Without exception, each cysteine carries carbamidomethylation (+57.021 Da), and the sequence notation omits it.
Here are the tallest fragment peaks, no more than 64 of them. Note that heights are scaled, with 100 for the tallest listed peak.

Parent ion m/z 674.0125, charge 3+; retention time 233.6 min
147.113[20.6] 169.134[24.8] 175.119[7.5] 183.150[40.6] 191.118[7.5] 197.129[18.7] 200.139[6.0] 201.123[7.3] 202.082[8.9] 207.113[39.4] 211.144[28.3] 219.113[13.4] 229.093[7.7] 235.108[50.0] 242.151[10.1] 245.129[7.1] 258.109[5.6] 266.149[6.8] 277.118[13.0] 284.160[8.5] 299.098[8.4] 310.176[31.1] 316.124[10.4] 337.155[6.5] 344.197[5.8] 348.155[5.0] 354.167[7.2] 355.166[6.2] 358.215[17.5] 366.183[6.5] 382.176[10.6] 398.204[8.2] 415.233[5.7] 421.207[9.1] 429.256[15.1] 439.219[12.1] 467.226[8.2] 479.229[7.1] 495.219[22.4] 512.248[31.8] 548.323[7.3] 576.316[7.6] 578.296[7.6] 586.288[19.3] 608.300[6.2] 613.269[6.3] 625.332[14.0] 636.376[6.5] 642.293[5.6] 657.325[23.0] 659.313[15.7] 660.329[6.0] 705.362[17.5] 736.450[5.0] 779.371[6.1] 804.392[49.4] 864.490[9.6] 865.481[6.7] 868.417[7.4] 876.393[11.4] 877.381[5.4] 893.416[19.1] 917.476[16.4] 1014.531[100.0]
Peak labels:
147.11	y(1)
310.18	y(2)
439.22	y(3)
586.29	y(4)
657.33	y(5)
804.39	y(6)
917.48	y(7)
1014.53	y(8)
235.11	b(2)
382.18	b(3)
479.23	b(4)
578.30	b(5)
779.37	b(7)
893.42	b(8)
421.21	y(3)-H2O
876.39	b(8)-NH3
207.11	a(2)
169.13	internal PV-CO
183.15	internal LP-CO
191.12	internal AF-CO
197.13	internal PV
202.08	internal SN
211.14	internal LP
219.11	internal AF
229.09	internal NN
245.13	internal FP
266.15	internal PVS-H2O
277.12	internal FE
284.16	internal PVS
316.12	internal SNN
344.20	internal FPV
348.16	internal AFE
358.22	internal PLF
366.18	internal FAF
398.20	internal PVSN
415.23	internal AFPV
512.25	internal PVSNN
576.32	internal PLFAF
625.33	internal PVSNNL
705.36	internal PLFAFE
What it could be:
* YAFPVSNNLPLFAFEYK (99%)
Elemental formula: C100H138N20O25 | Precursor mass error: +0.7 ppm | Intensity explained: 79% | Bond coverage: 14 of 16 | Taxon: Homo sapiens | Order taken from the database: Y1-A2, S6-N7

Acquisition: The specimen is from Homo sapiens. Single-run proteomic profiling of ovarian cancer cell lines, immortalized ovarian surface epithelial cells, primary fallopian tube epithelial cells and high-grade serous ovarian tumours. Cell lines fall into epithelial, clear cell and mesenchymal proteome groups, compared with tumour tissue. Digestion was done with trypsin. Fragmentation technique: HCD.